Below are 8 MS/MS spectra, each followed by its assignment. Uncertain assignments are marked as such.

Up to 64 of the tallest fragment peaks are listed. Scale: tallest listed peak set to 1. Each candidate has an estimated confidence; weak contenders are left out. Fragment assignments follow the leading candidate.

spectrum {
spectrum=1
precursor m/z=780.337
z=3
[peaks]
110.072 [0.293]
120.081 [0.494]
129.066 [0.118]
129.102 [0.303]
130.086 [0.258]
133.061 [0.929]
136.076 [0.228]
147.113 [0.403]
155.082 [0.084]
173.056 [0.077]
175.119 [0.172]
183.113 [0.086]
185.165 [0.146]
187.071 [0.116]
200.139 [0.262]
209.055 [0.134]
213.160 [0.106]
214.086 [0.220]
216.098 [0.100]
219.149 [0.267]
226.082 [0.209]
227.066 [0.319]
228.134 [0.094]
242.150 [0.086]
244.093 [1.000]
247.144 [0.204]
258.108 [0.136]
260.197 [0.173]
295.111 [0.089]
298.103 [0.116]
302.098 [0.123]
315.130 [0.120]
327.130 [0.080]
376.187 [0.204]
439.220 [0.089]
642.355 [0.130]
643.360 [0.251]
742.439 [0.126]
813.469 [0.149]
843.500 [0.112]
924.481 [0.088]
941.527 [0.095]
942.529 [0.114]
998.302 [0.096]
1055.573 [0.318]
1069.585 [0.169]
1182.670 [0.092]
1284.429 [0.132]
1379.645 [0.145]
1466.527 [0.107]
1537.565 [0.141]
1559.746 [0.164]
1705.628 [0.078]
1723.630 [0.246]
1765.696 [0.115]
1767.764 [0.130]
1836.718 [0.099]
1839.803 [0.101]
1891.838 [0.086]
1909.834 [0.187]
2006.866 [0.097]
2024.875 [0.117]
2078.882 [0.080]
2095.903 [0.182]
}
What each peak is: 147.113 y1+, 260.197 y2+, 843.500 y7+, 1055.573 y9+, 1767.764 y16+, 1909.834 y18+, 2024.875 y19+, 2095.903 y20+, 244.093 b2+, 315.130 b3+, 998.302 b10+, 1284.429 b13+, 129.102 y1-H2O+, 130.086 y1-NH3+, 1891.838 y18-H2O+, 2006.866 y19-H2O+, 2078.882 y20-NH3+, 226.082 b2-H2O+, 227.066 b2-NH3+, 298.103 b3-NH3+, 216.098 a2+, 258.108 internal-ADA, 327.130 internal-PDN
ID: DQADAADSADSAQPDNVEQLIK + a calcium ion in place of two protons (+37.947 Da) (site open) (0.40)
Neutral mass: 2337.989 Da

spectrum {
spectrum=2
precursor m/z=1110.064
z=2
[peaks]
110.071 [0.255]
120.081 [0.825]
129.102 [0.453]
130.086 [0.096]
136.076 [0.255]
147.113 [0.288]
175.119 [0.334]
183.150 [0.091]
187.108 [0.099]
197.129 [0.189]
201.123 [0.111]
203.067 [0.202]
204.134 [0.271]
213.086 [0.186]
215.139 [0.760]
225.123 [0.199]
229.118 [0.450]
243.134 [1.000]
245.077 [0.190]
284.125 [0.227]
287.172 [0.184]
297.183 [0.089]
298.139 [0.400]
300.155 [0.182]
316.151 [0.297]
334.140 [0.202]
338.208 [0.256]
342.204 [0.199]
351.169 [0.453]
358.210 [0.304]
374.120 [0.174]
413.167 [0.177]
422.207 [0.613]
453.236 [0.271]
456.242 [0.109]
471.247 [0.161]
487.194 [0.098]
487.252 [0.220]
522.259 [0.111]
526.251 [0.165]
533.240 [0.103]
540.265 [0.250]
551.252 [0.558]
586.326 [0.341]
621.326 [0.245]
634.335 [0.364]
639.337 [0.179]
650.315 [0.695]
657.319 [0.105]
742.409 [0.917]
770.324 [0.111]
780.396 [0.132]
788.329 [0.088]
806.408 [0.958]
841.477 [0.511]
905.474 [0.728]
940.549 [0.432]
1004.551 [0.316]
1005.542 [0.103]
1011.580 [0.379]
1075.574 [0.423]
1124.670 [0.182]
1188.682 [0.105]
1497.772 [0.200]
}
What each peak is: 147.113 y1+, 204.134 y2+, 351.169 y3+, 422.207 y4+, 551.252 y5+, 650.315 y6+, 806.408 y8+, 905.474 y9+, 1004.551 y10+, 1075.574 y11+, 1188.682 y12+, 243.134 b2+, 471.247 b4+, 129.102 y1-H2O+, 130.086 y1-NH3+, 187.108 y2-NH3+, 287.172 y3-CH4SO+, 334.140 y3-NH3+, 358.210 y4-CH4SO+, 487.252 y5-CH4SO+, 533.240 y5-H2O+, 742.409 y8-CH4SO+, 841.477 y9-CH4SO+, 940.549 y10-CH4SO+, 1011.580 y11-CH4SO+, 1124.670 y12-CH4SO+, 586.326 y12-NH3++, 1497.772 y15-CH4SO+, 225.123 b2-H2O+, 338.208 b3-H2O+, 453.236 b4-H2O+, 540.265 b5-H2O+, 639.337 b6-H2O+, 215.139 a2+, 201.123 internal-LD-CO, 203.067 internal-DS, 229.118 internal-LD, 245.077 internal-DE, 298.139 internal-LDS-H2O, 300.155 internal-VEA, 316.151 internal-LDS, 342.204 internal-LLD, 374.120 internal-DEE
ID: ELLDSVDEEIAVVGVVEAM[+15.9949]GK via the M+1 peak (0.99)
Formula: C95H160N22O36S
Neutral mass: 2218.113 Da (M+1 peak)

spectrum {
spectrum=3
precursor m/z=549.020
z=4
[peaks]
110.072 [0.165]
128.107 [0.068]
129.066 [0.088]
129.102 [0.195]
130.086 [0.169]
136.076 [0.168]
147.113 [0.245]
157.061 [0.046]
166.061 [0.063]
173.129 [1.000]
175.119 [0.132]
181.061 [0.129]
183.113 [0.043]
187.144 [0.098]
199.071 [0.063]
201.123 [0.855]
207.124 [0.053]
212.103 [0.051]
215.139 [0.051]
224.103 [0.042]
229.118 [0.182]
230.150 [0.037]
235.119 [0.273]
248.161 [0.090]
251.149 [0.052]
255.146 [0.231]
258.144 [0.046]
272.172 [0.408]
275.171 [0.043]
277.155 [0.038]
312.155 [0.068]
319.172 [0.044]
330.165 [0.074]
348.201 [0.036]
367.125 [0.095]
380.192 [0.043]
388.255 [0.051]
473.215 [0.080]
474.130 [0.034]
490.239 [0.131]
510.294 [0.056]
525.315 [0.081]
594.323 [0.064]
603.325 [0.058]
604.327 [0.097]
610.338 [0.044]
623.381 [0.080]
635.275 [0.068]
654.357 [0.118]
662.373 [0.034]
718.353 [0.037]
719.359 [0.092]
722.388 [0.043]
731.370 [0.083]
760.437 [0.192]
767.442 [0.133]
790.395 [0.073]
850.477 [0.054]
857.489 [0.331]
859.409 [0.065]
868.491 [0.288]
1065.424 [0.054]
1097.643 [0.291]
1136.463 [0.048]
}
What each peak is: 147.113 y1+, 248.161 y2+, 510.294 y4+, 623.381 y5+, 760.437 y6+, 857.489 y7+, 201.123 b2+, 129.102 y1-H2O+, 130.086 y1-NH3+, 230.150 y2-H2O+, 183.113 b2-H2O+, 173.129 a2+, 129.066 internal-AG, 207.124 internal-PH-CO, 212.103 internal-NP, 235.119 internal-PH, 251.149 internal-HI, 277.155 internal-IY, 348.201 internal-PHI, 610.338 internal-PHIYV, 635.275 internal-PHVADD, 110.072 immonium H, 136.076 immonium Y
ID: SIAGGSDNPHVADDPHIYVTK (0.90)
Formula: C95H145N27O33
Neutral mass: 2192.051 Da

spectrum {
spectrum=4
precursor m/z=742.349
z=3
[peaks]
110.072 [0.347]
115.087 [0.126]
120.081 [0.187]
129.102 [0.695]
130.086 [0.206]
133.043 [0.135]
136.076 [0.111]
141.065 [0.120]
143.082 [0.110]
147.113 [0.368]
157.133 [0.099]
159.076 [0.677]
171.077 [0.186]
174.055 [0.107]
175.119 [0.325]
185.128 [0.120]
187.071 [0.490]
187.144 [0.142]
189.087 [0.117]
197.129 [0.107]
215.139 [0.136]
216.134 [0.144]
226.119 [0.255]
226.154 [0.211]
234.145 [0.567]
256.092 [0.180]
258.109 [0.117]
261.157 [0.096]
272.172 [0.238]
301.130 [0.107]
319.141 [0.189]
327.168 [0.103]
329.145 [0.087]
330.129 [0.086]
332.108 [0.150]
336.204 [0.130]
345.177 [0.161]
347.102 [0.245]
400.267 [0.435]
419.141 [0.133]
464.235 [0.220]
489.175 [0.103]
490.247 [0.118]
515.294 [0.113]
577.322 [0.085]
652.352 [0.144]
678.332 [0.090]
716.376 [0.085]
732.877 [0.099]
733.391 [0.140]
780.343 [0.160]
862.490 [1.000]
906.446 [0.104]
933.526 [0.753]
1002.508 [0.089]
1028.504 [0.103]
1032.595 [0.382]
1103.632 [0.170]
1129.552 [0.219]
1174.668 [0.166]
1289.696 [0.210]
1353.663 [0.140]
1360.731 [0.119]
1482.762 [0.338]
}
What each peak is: 175.119 y1+, 272.172 y2+, 400.267 y3+, 515.294 y4+, 652.352 y5+, 862.490 y7+, 933.526 y8+, 1032.595 y9+, 1103.632 y10+, 1174.668 y11+, 1289.696 y12+, 1360.731 y13+, 187.071 b2+, 256.092 b3-H2O+, 159.076 a2+, 115.087 internal-AA-CO, 143.082 internal-AA, 171.077 internal-ST-H2O, 189.087 internal-ST, 226.154 internal-KP, 258.109 internal-ADA, 329.145 internal-ADAA, 330.129 internal-DDV, 332.108 internal-TDD, 347.102 internal-C[+57.0215]AD, 419.141 internal-STDD, 110.072 immonium H, 133.043 immonium C(cam)
ID: DASTDDVC[+57.0215]ADAAVAPLHDKPR via the M+1 peak (0.99)
Formula: C91H146N28O35S
From protein: Tubby-like protein (LOC118270892, A0A9R0DQF5)
Organism: Spodoptera frugiperda
Neutral mass: 2224.025 Da (M+1 peak)

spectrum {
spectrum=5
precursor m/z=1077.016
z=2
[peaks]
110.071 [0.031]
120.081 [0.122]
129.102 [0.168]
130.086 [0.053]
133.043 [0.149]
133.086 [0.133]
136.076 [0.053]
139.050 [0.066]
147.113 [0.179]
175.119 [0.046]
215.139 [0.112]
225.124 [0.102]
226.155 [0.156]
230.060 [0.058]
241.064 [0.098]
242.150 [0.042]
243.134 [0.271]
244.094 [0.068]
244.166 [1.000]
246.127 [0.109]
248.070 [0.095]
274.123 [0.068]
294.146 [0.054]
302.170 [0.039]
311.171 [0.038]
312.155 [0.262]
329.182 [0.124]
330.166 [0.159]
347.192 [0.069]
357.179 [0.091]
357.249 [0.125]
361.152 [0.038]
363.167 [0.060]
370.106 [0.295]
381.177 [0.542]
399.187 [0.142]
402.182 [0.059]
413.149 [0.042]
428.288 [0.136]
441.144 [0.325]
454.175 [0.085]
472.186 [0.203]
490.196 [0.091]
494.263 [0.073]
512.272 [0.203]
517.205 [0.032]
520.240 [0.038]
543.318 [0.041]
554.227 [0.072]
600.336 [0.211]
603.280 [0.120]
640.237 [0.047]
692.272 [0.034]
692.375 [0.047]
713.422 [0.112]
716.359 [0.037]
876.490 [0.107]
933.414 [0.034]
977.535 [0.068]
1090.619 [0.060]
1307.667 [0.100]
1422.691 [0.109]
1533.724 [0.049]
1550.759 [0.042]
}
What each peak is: 147.113 y1+, 244.166 y2+, 357.249 y3+, 428.288 y4+, 543.318 y5+, 600.336 y6+, 713.422 y7+, 876.490 y8+, 977.535 y9+, 1090.619 y10+, 1307.667 y12+, 1422.691 y13+, 1550.759 y14+, 243.134 b2+, 330.166 b3+, 490.196 b4+, 603.280 b5+, 129.102 y1-H2O+, 130.086 y1-NH3+, 226.155 y2-H2O+, 1533.724 y14-NH3+, 225.124 b2-H2O+, 312.155 b3-H2O+, 472.186 b4-H2O+, 215.139 a2+, 302.170 a3+, 230.060 internal-SC[+57.0215]-H2O, 242.150 internal-LQ, 244.094 internal-QD, 246.127 internal-C[+57.0215]L-CO, 248.070 internal-SC[+57.0215], 274.123 internal-C[+57.0215]L, 357.179 internal-LQD, 361.152 internal-LSC[+57.0215], 402.182 internal-C[+57.0215]LQ, 517.205 internal-C[+57.0215]LQD, 133.043 immonium C(cam), 136.076 immonium Y
ID: [+27.9949]-TLSC[+57.0215]LQDGC[+57.0215]LTYLGDALPK (0.90)
Formula: C92H149N23O32S2
Neutral mass: 2152.017 Da

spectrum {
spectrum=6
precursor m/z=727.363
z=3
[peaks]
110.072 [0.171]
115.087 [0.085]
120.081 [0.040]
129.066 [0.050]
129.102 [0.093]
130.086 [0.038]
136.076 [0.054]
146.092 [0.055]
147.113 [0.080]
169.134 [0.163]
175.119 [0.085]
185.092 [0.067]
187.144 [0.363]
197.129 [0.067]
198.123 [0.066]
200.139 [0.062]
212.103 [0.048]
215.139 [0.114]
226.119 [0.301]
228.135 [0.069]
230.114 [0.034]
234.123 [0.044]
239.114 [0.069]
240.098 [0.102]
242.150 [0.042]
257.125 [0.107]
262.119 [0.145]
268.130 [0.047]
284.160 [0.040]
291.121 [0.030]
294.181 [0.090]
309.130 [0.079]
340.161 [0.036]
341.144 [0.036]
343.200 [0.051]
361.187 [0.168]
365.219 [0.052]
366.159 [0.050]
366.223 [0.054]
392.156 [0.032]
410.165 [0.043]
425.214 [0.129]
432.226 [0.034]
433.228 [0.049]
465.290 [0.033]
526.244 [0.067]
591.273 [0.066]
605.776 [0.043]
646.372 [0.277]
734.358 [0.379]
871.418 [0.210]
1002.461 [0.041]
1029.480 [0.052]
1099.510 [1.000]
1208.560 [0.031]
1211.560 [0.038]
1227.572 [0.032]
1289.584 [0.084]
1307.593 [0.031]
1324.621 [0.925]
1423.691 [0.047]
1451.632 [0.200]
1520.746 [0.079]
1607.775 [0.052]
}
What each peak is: 175.119 y1+, 734.358 y6+, 871.418 y7+, 1002.461 y8+, 1099.510 y9+, 1227.572 y10+, 1324.621 y11+, 1423.691 y12+, 1520.746 y13+, 1607.775 y14+, 215.139 b2+, 343.200 b3+, 605.776 y10-NH3++, 1307.593 y11-NH3+, 197.129 b2-H2O+, 187.144 a2+, 185.092 internal-SP, 198.123 internal-PQ-CO, 212.103 internal-PN, 226.119 internal-PQ, 230.114 internal-QT, 242.150 internal-LQ, 257.125 internal-QQ, 284.160 internal-SPV, 294.181 internal-PVP, 340.161 internal-PNQ, 366.159 internal-PMH, 591.273 internal-PQPMH, 110.072 immonium H, 136.076 immonium Y
ID: TLQQTSPVPQPMHPNQYGR via the M+1 peak (0.99)
Formula: C94H147N29O29S
Neutral mass: 2179.067 Da (M+1 peak)

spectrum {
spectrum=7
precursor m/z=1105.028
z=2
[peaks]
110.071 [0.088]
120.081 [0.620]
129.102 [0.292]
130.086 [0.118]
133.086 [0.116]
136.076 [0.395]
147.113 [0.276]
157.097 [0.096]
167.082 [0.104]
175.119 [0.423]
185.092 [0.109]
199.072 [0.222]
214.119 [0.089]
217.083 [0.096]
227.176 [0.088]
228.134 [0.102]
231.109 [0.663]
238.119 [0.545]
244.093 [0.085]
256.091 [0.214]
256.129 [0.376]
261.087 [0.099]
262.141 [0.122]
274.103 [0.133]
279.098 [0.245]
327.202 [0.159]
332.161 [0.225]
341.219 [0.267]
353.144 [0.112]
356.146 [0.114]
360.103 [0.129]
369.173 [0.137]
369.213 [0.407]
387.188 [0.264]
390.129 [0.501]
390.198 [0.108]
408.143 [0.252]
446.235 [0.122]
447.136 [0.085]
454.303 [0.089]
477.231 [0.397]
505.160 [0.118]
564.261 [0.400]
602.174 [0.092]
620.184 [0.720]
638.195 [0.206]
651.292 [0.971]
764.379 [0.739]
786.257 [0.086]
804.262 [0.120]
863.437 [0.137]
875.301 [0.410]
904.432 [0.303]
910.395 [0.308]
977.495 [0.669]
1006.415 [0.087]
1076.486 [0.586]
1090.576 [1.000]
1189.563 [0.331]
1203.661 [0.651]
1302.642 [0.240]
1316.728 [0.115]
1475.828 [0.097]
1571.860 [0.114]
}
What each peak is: 147.113 y1+, 262.141 y2+, 390.198 y3+, 477.231 y4+, 564.261 y5+, 651.292 y6+, 764.379 y7+, 863.437 y8+, 977.495 y9+, 1090.576 y10+, 1203.661 y11+, 1316.728 y12+, 1571.860 y15+, 279.098 b2+, 408.143 b3+, 638.195 b5+, 1006.415 b9+, 129.102 y1-H2O+, 130.086 y1-NH3+, 261.087 b2-H2O+, 390.129 b3-H2O+, 505.160 b4-H2O+, 620.184 b5-H2O+, 804.262 b7-H2O+, 875.301 b8-H2O+, 157.097 internal-PS-CO, 167.082 internal-PS-H2O, 185.092 internal-PS, 199.072 internal-SE-H2O, 214.119 internal-NV, 217.083 internal-SE, 227.176 internal-LI, 228.134 internal-IN, 238.119 internal-PSA-H2O, 244.093 internal-QD, 256.129 internal-PSA, 327.202 internal-INV, 341.219 internal-IIN, 360.103 internal-EDD, 369.213 internal-PSAL, 447.136 internal-SEDD, 454.303 internal-LIIN, 136.076 immonium Y
ID: [+27.9949]-YSEDDPSALIINVLSSSQDK (0.85)
Formula: C94H149N23O38
From protein: Centromere protein L (LOC118265657, A0A2H1W3H5)
Organism: Spodoptera frugiperda
Neutral mass: 2208.041 Da

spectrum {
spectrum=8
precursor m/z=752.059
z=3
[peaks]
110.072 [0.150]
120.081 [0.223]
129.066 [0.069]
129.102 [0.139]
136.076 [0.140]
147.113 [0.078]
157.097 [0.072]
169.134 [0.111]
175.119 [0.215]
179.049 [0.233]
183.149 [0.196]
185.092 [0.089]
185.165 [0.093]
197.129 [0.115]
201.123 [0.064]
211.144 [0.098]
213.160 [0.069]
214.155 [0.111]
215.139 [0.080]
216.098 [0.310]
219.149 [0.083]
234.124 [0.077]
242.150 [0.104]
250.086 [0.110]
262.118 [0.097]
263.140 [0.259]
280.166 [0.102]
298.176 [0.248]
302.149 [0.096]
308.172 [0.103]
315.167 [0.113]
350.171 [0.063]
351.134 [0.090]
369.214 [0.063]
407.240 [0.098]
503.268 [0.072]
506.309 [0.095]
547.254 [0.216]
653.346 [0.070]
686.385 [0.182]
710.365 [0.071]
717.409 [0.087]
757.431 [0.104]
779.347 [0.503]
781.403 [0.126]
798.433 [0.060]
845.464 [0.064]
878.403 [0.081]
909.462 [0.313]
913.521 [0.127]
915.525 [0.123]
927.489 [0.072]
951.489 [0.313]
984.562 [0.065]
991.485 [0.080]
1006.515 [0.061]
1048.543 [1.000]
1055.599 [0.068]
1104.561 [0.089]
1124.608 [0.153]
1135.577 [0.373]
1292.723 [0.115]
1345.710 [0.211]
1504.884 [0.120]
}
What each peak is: no assignments
ID: no confident match
Neutral mass: 2253.155 Da

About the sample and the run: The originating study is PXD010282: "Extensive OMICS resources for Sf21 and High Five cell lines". The study covers Spodoptera frugiperda and Trichoplusia ni. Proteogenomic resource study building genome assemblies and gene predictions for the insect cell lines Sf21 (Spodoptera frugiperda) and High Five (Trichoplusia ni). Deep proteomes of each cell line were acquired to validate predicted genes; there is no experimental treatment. For digestion, trypsin was used. Where isotope peaks gave a fragment's charge, it was converted to its singly charged m/z.